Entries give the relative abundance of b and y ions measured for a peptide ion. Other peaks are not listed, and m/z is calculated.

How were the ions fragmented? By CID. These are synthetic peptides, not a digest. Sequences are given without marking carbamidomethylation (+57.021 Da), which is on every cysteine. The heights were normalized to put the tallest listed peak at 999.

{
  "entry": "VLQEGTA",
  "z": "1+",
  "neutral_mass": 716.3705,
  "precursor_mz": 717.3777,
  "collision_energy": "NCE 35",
  "ms2": [[213.160,20,"b2"],[341.218,250,"b3"],[377.167,70,"y4"],[470.261,390,"b4"],[505.225,370,"y5"],[527.282,260,"b5"],[618.309,40,"y6"],[628.330,999,"b6"]]
}

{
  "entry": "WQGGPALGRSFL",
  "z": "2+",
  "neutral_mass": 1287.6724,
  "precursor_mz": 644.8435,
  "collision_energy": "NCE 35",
  "ms2": [[279.170,20,"y2"],[315.145,240,"b2"],[366.202,10,"y3"],[372.167,40,"b3"],[429.188,70,"b4"],[430.753,20,"y8 2+"],[462.246,10,"b9 2+"],[487.775,20,"y10 2+"],[505.762,30,"b10 2+"],[522.303,40,"y4"],[526.241,10,"b5"],[551.804,80,"y11 2+"],[579.325,659,"y5"],[597.278,90,"b6"],[692.409,150,"y6"],[710.362,110,"b7"],[763.446,20,"y7"],[767.383,10,"b8"],[860.499,200,"y8"],[917.520,90,"y9"],[923.485,50,"b9"],[974.542,999,"y10"],[1010.517,40,"b10"],[1102.600,20,"y11"]]
}

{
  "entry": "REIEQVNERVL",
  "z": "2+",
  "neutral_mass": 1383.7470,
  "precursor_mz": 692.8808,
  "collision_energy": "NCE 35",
  "ms2": [[231.170,21,"y2"],[286.151,64,"b2"],[365.216,21,"y6 2+"],[387.271,255,"y3"],[399.235,85,"b3"],[499.749,85,"b8 2+"],[516.314,42,"y4"],[528.278,330,"b4"],[577.799,999,"b9 2+"],[627.333,340,"b10 2+"],[630.357,74,"y5"],[656.336,149,"b5"],[729.425,64,"y6"],[755.405,255,"b6"],[857.484,308,"y7"],[869.448,191,"b7"],[986.527,64,"y8"],[998.490,330,"b8"],[1099.611,149,"y9"],[1228.653,106,"y10"]]
}

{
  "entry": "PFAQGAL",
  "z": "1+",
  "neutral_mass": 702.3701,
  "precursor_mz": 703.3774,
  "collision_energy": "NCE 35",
  "ms2": [[245.128,70,"b2"],[260.160,10,"y3"],[316.166,100,"b3"],[388.219,110,"y4"],[444.224,539,"b4"],[459.256,160,"y5"],[501.246,130,"b5"],[572.283,999,"b6"],[606.325,40,"y6"]]
}

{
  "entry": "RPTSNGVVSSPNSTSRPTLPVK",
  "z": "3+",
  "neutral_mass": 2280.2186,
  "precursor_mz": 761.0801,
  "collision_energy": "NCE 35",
  "ms2": [[343.234,151,"y3"],[613.305,61,"b6"],[648.867,272,"y12 2+"],[654.419,61,"y6"],[692.383,91,"y13 2+"],[712.374,182,"b7"],[735.899,91,"y14 2+"],[811.442,121,"b8"],[814.411,151,"b16 2+"],[897.552,30,"y8"],[898.474,91,"b9"],[913.461,121,"b18 2+"],[970.003,999,"b19 2+"],[985.506,212,"b10"],[998.599,30,"y9"],[1063.066,121,"y21 2+"],[1068.064,878,"b21 2+"],[1085.631,30,"y10"],[1296.727,91,"y12"]]
}

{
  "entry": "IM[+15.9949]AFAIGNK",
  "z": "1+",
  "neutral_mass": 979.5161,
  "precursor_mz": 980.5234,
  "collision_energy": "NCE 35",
  "ms2": [[318.177,230,"y3"],[332.164,120,"b3"],[431.261,849,"y4"],[479.232,100,"b4"],[502.298,669,"y5"],[550.269,809,"b5"],[649.367,509,"y6"],[663.353,869,"b6"],[720.375,999,"b7"],[834.418,320,"b8"],[867.439,70,"y8"]]
}

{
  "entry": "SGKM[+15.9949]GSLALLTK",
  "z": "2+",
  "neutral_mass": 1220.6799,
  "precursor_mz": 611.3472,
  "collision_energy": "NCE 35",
  "ms2": [[248.160,230,"y2"],[273.156,260,"b3"],[339.168,10,"b7 2+"],[361.245,260,"y3"],[401.755,60,"y8 2+"],[420.191,160,"b4"],[431.229,40,"b9 2+"],[474.329,190,"y4"],[475.273,50,"y9 2+"],[477.213,50,"b5"],[487.771,20,"b10 2+"],[538.294,70,"b11 2+"],[539.320,799,"y10 2+"],[545.366,220,"y5"],[564.245,60,"b6"],[567.831,90,"y11 2+"],[658.450,150,"y6"],[677.329,100,"b7"],[745.482,140,"y7"],[748.366,120,"b8"],[802.503,939,"y8"],[861.450,220,"b9"],[949.539,999,"y9"],[974.534,340,"b10"],[1075.582,140,"b11"],[1077.634,10,"y10"]]
}

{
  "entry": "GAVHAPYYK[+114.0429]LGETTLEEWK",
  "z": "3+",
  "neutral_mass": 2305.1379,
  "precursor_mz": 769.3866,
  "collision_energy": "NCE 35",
  "ms2": [[228.134,10,"b3"],[231.621,20,"y3 2+"],[296.142,30,"y4 2+"],[333.192,140,"y2"],[348.677,10,"b7 2+"],[365.193,120,"b4"],[403.208,20,"y6 2+"],[430.208,40,"b8 2+"],[436.230,310,"b5"],[453.732,30,"y7 2+"],[462.235,90,"y3"],[518.253,80,"y8 2+"],[533.283,30,"b6"],[546.764,40,"y9 2+"],[551.277,180,"b9 2+"],[591.277,200,"y4"],[603.306,90,"y10 2+"],[607.819,609,"b10 2+"],[636.330,150,"b11 2+"],[696.346,320,"b7"],[700.852,260,"b12 2+"],[704.361,220,"y5"],[724.375,549,"y11 2+"],[751.375,999,"b13 2+"],[801.899,170,"b14 2+"],[805.409,300,"y6"],[805.907,160,"y12 2+"],[858.441,120,"b15 2+"],[859.410,539,"b8"],[887.438,130,"y13 2+"],[906.457,440,"y7"],[922.963,190,"b16 2+"],[935.965,260,"y14 2+"],[971.483,400,"y15 2+"],[987.484,380,"b17 2+"],[1035.499,280,"y8"],[1040.013,270,"y16 2+"],[1080.523,340,"b18 2+"],[1089.547,60,"y17 2+"],[1092.521,819,"y9"],[1101.548,90,"b9"],[1125.066,50,"y18 2+"],[1205.605,230,"y10"],[1214.632,40,"b10"],[1271.653,10,"b11"]]
}

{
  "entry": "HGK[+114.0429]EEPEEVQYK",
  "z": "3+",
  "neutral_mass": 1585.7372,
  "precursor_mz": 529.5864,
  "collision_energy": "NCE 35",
  "ms2": [[195.088,10,"b2"],[283.638,20,"b4 2+"],[310.176,70,"y2"],[348.159,110,"b5 2+"],[396.685,80,"b6 2+"],[437.226,70,"b3"],[438.235,70,"y3"],[446.724,999,"y7 2+"],[461.207,130,"b7 2+"],[511.245,140,"y8 2+"],[537.303,80,"y4"],[566.268,60,"b4"],[575.767,30,"y9 2+"],[639.291,40,"b10 2+"],[666.346,180,"y5"],[695.311,390,"b5"],[696.836,120,"y10 2+"],[720.823,40,"b11 2+"],[725.346,20,"y11 2+"],[795.388,70,"y6"],[892.441,200,"y7"]]
}

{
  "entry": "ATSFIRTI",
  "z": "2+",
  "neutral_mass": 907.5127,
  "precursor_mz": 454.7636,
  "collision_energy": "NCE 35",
  "ms2": [[132.102,31,"y1"],[173.092,235,"b2"],[233.150,102,"y2"],[251.671,20,"y4 2+"],[260.124,41,"b3"],[325.205,20,"y5 2+"],[338.692,31,"b6 2+"],[368.721,296,"y6 2+"],[389.251,999,"y3"],[407.193,82,"b4"],[419.245,71,"y7 2+"],[502.335,520,"y4"],[520.277,112,"b5"],[649.403,285,"y5"],[676.378,143,"b6"],[736.435,968,"y6"],[777.425,296,"b7"]]
}

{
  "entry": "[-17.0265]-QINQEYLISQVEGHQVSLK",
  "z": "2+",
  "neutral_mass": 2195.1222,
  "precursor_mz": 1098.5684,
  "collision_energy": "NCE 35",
  "ms2": [[339.166,30,"b3"],[347.229,60,"y3"],[446.297,50,"y4"],[467.225,120,"b4"],[562.807,10,"y10 2+"],[574.356,60,"y5"],[596.267,659,"b5"],[606.323,10,"y11 2+"],[662.865,20,"y12 2+"],[711.415,70,"y6"],[719.407,20,"y13 2+"],[759.331,759,"b6"],[768.436,260,"y7"],[800.938,110,"y14 2+"],[865.460,70,"y15 2+"],[872.415,450,"b7"],[897.479,320,"y8"],[925.458,20,"b16 2+"],[929.489,20,"y16 2+"],[968.974,30,"b17 2+"],[985.499,170,"b8"],[986.510,180,"y17 2+"],[996.547,260,"y9"],[1043.052,20,"y18 2+"],[1072.531,40,"b9"],[1124.606,90,"y10"],[1211.638,999,"y11"],[1299.658,100,"b11"],[1324.722,320,"y12"],[1437.806,180,"y13"],[1600.869,90,"y14"],[1622.781,40,"b14"],[1729.912,30,"y15"],[1750.839,40,"b15"],[1849.908,120,"b16"],[1936.940,20,"b17"]]
}

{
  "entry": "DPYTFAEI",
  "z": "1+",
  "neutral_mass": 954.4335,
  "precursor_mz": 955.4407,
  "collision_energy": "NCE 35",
  "ms2": [[376.150,20,"b3"],[477.198,70,"b4"],[479.250,10,"y4"],[580.298,70,"y5"],[624.266,70,"b5"],[695.304,500,"b6"],[743.361,30,"y6"],[824.346,999,"b7"]]
}